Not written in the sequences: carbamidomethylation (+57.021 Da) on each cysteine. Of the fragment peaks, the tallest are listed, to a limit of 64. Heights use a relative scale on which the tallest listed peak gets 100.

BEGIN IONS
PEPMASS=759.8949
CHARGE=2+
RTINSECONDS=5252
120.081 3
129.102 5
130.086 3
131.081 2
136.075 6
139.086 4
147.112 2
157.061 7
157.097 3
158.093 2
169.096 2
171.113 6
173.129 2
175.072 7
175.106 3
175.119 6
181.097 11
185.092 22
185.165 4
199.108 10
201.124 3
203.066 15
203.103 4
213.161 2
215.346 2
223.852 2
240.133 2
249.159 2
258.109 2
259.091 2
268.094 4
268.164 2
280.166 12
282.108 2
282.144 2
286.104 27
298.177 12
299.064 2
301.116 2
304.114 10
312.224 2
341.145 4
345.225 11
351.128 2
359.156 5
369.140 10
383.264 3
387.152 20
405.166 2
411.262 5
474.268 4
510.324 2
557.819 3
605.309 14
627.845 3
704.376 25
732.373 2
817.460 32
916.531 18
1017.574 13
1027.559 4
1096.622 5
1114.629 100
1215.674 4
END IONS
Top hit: SDTTPTVIVMEGIR, probability 99%
Mods: none
Explained intensity: 80%
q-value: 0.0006
Observed mass: 1517.775 Da
Order not shown by the fragments: S1-D2, G12-I13
Ion assignments: 158.093 y1-NH3; 171.113 GI internal; 173.129 TV-CO internal; 175.072 a2; 175.106 TT-CO internal; 175.119 y1; 181.097 TP-H2O internal; 185.092 TT-H2O internal; 185.165 VI-CO internal; 199.108 TP internal; 201.124 TV internal; 203.066 b2; 203.103 TT internal; 213.161 VI internal; 280.166 PTV-H2O internal; 286.104 b3-H2O; 298.177 PTV internal; 304.114 b3; 345.225 y3; 387.152 b4-H2O; 405.166 b4; 411.262 PTVI internal; 474.268 y4; 557.819 y10^2+; 605.309 y5; 704.376 y6; 817.460 y7; 916.531 y8; 1017.574 y9; 1096.622 y10-H2O; 1114.629 y10; 1215.674 y11

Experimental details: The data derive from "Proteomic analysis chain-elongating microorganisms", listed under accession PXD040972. A chain-elongating enrichment culture dominated by Clostridium kluyveri was grown in batch bioreactors with ethanol as the only substrate (or with added acetate or butyrate) to test whether the catabolic stoichiometry shifts, for example to direct ethanol-to-hexanoate conversion. Whole-cell shotgun proteomics compared biomass from the inoculum with samples taken at the start of later metabolic phases of the ethanol-only batch, each injected in technical replicate. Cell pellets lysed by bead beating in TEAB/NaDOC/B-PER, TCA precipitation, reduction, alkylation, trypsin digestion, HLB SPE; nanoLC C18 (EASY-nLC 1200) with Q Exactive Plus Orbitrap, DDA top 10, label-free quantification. The sample: organism: Clostridium kluyveri-dominated enrichment culture; material: cell pellet; medium: mineral medium. The digest was prepared with trypsin. Dissociation method: HCD.